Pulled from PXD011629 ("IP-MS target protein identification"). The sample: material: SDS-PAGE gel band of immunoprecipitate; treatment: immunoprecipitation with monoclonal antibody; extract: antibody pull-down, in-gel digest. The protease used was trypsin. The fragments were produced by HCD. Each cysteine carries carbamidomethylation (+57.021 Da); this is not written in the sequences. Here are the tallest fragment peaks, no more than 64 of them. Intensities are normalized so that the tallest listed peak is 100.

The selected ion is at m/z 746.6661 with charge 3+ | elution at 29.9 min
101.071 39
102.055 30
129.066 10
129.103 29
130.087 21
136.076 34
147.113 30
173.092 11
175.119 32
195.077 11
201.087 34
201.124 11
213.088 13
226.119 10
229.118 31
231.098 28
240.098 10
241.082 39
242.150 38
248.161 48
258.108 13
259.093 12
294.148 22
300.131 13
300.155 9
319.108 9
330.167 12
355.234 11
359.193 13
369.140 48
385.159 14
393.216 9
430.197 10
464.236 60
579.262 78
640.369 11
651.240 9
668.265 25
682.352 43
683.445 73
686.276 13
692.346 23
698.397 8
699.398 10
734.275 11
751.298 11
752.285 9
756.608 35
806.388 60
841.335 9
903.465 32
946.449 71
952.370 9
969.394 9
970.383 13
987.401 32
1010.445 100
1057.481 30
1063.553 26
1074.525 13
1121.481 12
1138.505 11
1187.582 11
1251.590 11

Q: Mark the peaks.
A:
- y1 +K, 147.113
- y2 +T, 248.161
- y4 +SE, 464.236
- y5 +D, 579.262
- y6 +I, 692.346
- y7 +N, 806.388
- y9 +GM(ox), 1010.445
- y10 +Q, 1138.505
- y11 +L, 1251.590
- b2 +EE, 259.093
- b6, 686.276
- b9 +TAE, 987.401
- y1-H2O, 129.103
- y1-NH3, 130.087
- y3-H2O, 359.193
- y9-CH4SO, 946.449
- y10-NH3, 1121.481
- b2-H2O, 241.082
- b3-H2O, 369.140
- b6-H2O, 668.265
- b8-NH3, 841.335
- b9-H2O, 969.394
- b9-NH3, 970.383
- a1, 102.055
- a2, 231.098
- int(TA), 173.092
- int(AE), 201.087
- int(ID-CO), 201.124
- int(ID), 229.118
- int(EQ-H2O), 240.098
- int(LQ), 242.150
- int(EQ), 258.108
- int(QGN), 300.131
- int(GM(ox)N), 319.108
- int(QTAE), 430.197
- immonium Q, 101.071

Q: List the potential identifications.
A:
1) EEQGNQTAELQGM(ox)NIDSETK 0.99

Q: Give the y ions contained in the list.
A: y1, y2, y4, y5, y6, y7, y9, y10 and y11.

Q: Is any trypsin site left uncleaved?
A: None.

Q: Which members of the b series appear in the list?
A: b2, b6 and b9.

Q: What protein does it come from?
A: Pannexin-1 (PANX1, Q96RD7, Homo sapiens), residues 390 to 409.